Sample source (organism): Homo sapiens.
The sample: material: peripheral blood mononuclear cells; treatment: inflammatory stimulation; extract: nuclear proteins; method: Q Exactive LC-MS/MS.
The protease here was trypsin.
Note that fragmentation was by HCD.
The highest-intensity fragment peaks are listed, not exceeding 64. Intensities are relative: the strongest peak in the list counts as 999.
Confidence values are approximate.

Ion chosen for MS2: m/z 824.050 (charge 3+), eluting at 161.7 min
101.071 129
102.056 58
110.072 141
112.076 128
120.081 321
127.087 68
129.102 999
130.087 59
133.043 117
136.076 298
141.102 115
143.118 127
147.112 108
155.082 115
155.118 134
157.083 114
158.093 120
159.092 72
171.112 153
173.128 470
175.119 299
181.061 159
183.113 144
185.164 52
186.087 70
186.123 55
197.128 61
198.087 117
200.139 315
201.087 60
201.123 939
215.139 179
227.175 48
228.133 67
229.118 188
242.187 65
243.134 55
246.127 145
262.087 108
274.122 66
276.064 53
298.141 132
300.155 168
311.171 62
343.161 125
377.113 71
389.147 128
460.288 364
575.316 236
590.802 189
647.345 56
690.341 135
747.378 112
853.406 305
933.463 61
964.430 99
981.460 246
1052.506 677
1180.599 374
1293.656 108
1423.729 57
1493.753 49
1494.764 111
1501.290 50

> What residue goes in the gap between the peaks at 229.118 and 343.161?
The step is 114.043; asparagine (N) has residue mass 114.043 and matches it.

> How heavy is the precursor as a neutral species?
Applying (m/z − 1.00728) × 3 yields 2469.128 Da.

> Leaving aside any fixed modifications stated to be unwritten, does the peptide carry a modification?
Yes, the peptide bears oxidation on M4 and carbamidomethylation on C6.

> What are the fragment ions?
y1+ +R: 175.119
y4+ +IAT: 460.288
y5+ +D: 575.316
y6+ +D: 690.341
y7+ +Y: 853.406
y8+ +Q: 981.460
y9+ +A: 1052.506
y10+ +K: 1180.599
y10++: 590.802
y11++ +I: 647.345
y13+ +AE: 1493.753
y13++: 747.378
b2+ +DL: 229.118
b3+ +N: 343.161
y1-NH3+: 158.093
y8-NH3+: 964.430
a2+: 201.123
internal VA-CO: 143.118
internal VA: 171.112
internal KA: 200.139
internal AE: 201.087
internal EI-CO: 215.139
internal LN: 228.133
internal IK: 242.187
internal EI: 243.134
internal C[+57.0215]I-CO: 246.127
internal NM[+15.9949]: 262.087
internal C[+57.0215]I: 274.122
internal DC[+57.0215]: 276.064
internal VAE: 300.155
internal NM[+15.9949]D: 377.113
internal DC[+57.0215]I: 389.147
imm(Q): 101.071
imm(E): 102.056
imm(C(cam)): 133.043
imm(Y): 136.076

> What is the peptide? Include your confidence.
- DLNM[+15.9949]DC[+57.0215]IVAEIKAQYDDIATR (prob. 0.90)

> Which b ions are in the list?
b2 and b3.